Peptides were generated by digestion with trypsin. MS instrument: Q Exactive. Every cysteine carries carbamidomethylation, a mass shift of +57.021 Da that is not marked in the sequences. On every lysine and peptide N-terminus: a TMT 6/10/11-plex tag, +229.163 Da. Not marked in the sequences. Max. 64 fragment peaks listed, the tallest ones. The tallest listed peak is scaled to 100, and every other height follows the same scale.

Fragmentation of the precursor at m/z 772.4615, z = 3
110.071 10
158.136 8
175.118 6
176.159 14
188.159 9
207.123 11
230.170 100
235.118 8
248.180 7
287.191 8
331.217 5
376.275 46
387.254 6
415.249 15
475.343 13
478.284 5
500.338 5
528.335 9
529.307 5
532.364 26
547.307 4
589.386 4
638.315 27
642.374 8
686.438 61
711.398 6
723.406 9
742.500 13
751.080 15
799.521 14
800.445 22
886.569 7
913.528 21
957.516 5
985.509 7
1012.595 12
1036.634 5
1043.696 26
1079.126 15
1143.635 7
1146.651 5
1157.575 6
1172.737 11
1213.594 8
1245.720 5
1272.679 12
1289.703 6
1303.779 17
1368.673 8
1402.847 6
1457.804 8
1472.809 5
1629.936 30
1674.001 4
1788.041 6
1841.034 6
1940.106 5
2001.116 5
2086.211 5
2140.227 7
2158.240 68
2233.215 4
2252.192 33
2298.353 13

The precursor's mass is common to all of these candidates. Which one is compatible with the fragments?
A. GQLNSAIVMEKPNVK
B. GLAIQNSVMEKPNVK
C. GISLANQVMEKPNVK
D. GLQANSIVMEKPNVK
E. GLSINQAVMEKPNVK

A - GQLNSAIVMEKPNVK.

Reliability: 99%
Matched peaks:
- intact tag, 230.170
- b1, 287.191
- y1, 376.275
- a2, 387.254
- b2, 415.249
- y2, 475.343
- a3, 500.338
- b3, 528.335
- y3, 589.386
- b4, 642.374
- y4, 686.438
- b5-H2O, 711.398
- b6, 800.445
- b7, 913.528
- b8, 1012.595
- y5, 1043.696
- b9, 1143.635
- y6, 1172.737
- b10, 1272.679
- y7, 1303.779
- y8, 1402.847
- b11, 1629.936
- y11, 1674.001
- y12, 1788.041
- b13, 1841.034
- b14, 1940.106